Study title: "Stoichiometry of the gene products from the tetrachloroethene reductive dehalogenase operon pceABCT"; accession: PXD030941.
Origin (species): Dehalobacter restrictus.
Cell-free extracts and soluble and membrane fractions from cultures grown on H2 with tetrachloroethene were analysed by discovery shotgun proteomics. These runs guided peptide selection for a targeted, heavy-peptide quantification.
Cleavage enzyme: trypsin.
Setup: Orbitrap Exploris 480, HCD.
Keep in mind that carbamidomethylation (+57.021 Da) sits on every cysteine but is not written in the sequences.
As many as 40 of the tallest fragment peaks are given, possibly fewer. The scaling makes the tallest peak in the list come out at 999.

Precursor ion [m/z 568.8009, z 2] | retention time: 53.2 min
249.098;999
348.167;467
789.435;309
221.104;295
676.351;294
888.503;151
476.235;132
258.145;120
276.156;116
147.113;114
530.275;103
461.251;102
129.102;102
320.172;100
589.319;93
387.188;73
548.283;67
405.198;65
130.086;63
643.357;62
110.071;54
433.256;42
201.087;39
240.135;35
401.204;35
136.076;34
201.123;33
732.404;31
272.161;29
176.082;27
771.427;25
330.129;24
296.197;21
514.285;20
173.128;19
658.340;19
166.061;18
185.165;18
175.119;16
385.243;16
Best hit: (pyro)-QHVLSLAEEK - firm, 99%
Formula: C50H81N13O17 | Theoretical neutral mass: 1135.5873 Da | Intensity explained: 96% | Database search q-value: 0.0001 | Protein match: Oligopeptidase F (pepF, A0A857DHE3) | Location: 148-157 | Residues the ladder does not order: Q1-H2
Ion assignments:
110.071 H immonium
129.102 y1-H2O
130.086 y1-NH3
147.113 y1
173.128 internal LS-CO
201.087 internal AE
201.123 internal LS
221.104 a2
249.098 b2
258.145 y2-H2O
272.161 internal SLA
276.156 y2
320.172 a3
330.129 internal AEE
348.167 b3
385.243 internal LSLA
387.188 y3-H2O
401.204 internal SLAE
405.198 y3
433.256 a4
461.251 b4
476.235 y4
530.275 b5-H2O
548.283 b5
589.319 y5
643.357 b6-H2O
658.340 y6-H2O
676.351 y6
732.404 b7
771.427 y7-H2O
789.435 y7
888.503 y8